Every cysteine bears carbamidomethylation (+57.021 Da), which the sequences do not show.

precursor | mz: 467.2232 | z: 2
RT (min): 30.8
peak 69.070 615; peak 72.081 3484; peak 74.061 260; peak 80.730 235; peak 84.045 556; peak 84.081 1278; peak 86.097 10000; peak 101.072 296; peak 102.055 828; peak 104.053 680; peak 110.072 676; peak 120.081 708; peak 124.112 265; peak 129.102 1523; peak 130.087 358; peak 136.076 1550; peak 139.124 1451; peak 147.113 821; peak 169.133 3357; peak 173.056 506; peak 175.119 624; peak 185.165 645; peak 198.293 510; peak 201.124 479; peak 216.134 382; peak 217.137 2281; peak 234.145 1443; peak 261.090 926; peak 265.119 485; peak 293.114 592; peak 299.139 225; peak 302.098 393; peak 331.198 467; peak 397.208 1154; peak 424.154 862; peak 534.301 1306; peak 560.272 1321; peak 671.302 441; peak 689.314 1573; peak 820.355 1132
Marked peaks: y1 at 147.113, y2 at 234.145, y3 at 397.208, y4 at 560.272, y5 at 689.314, y6 at 820.355, y1-H2O at 129.102, y1-NH3 at 130.087, y2-H2O at 216.134, y5-H2O at 671.302, a2 at 217.137, internal-ME at 261.090, internal-EY-CO at 265.119, internal-EY at 293.114, internal-MEY at 424.154, imm. E-H2O at 84.045, imm. K-NH3 at 84.081, imm. L/I at 86.097, imm. E at 102.055, imm. M at 104.053, imm. Y at 136.076
ID: IMEYYSK
Confidence: high, 99%
Monoisotopic mass: 932.4314 Da
Precursor error: +0.5 ppm
Bonds covered: 6 of 6
Observed mass: 932.432 Da
Order taken from the database: none

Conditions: The material is from Schistosoma mansoni. Sample conditions: material: esophageal fragment; time: adult, 45 days after mouse infection. Proteins were digested with trypsin.